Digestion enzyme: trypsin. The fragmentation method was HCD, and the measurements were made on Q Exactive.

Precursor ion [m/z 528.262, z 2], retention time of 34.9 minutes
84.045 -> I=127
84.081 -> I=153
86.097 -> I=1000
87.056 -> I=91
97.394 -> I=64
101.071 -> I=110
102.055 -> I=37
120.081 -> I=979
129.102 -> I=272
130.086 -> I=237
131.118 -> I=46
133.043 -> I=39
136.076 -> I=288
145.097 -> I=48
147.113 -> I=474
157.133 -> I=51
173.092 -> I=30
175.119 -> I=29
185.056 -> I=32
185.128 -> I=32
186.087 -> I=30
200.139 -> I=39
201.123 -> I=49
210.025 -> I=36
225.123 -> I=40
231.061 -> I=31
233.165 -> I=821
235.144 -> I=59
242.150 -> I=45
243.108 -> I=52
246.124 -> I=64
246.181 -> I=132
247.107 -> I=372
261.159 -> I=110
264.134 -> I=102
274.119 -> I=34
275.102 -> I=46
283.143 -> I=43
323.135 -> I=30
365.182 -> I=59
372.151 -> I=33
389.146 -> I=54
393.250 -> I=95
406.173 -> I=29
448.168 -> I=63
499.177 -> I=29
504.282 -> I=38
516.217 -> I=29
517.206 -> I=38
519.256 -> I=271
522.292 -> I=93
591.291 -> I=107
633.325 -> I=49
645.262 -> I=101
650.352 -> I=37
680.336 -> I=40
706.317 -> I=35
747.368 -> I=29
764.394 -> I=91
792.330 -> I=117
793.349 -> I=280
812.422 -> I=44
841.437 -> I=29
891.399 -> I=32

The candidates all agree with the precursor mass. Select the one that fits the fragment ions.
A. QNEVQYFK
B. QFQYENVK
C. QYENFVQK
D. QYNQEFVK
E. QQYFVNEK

(D)
Number of matched b and y ions: 3 for A, 2 for B, 3 for C, 7 for D and 1 for E.

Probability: 99%
Peak identities: immonium E-H2O at 84.045 | immonium K-NH3 at 84.081 | immonium N at 87.056 | a1 at 101.071 | immonium E at 102.055 | immonium F at 120.081 | y1-H2O at 129.102 | y1-NH3 at 130.086 | immonium Y at 136.076 | y1 at 147.113 | internal-NQ at 243.108 | y2 at 246.181 | a2 at 264.134 | b2-H2O at 274.119 | b2-NH3 at 275.102 | internal-NQE at 372.151 | b3-NH3 at 389.146 | y3 at 393.250 | b3 at 406.173 | y4-H2O at 504.282 | b4-H2O at 516.217 | b4-NH3 at 517.206 | prec-H2O²⁺ at 519.256 | y4 at 522.292 | y5-NH3 at 633.325 | b5-H2O at 645.262 | y5 at 650.352 | y6-NH3 at 747.368 | y6 at 764.394 | b6-H2O at 792.330 | b7-H2O at 891.399